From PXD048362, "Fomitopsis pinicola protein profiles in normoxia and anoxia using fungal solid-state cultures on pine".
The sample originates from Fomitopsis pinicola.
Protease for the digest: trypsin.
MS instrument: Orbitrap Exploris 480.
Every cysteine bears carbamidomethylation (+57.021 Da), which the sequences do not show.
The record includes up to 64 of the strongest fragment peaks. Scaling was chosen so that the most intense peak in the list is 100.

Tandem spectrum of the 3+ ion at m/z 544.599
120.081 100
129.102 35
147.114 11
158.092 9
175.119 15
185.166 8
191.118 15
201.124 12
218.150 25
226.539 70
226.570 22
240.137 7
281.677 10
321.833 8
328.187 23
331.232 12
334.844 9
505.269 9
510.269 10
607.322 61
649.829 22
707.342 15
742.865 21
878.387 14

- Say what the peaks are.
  [(120.081, "immonium F"), (158.092, "y1-NH3"), (175.119, "y1"), (191.118, "a2"), (510.269, "y4"), (607.322, "y5"), (649.829, "y10 2+"), (707.342, "y11 2+"), (742.865, "y12 2+")]

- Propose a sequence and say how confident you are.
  {"FADYRKEDPSTFR": "very strong, 99%"}

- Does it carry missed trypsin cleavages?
  Missed sites: 2, after R5 and K6.